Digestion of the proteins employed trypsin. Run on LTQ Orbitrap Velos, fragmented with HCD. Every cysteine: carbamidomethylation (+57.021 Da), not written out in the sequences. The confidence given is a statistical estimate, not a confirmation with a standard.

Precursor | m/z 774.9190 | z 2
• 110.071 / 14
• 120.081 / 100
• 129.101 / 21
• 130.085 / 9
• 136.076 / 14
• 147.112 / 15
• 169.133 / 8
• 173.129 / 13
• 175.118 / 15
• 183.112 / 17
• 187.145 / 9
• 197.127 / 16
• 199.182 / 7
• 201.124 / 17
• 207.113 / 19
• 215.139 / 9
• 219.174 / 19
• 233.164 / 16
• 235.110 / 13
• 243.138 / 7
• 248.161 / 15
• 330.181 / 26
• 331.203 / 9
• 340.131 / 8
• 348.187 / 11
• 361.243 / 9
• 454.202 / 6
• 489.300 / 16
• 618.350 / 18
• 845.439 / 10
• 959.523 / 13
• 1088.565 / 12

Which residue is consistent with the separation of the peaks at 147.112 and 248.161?
Observed difference: 101.049. Matching residue: threonine (T). Residue mass: 101.048.

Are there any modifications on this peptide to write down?
No.

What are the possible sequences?
ISFLENNLEQLTK, very high, 99%

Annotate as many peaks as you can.
120.081: F immonium, 129.101: y1-H2O, 130.085: y1-NH3, 147.112: y1, 173.129: a2, 183.112: b2-H2O, 187.145: internal LT-CO, 201.124: b2, 207.113: internal SF-CO, 215.139: internal LT, 235.110: internal SF, 248.161: y2, 330.181: b3-H2O, 348.187: b3, 361.243: y3, 489.300: y4, 618.350: y5, 959.523: y8, 1088.565: y9

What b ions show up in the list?
b2 and b3.

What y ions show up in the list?
y1, y2, y3, y4, y5, y8 and y9.

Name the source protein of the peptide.
Kinesin-1 heavy chain (Kif5b, Q61768), residues 832 to 844 (other genes whose proteins hold it: 4).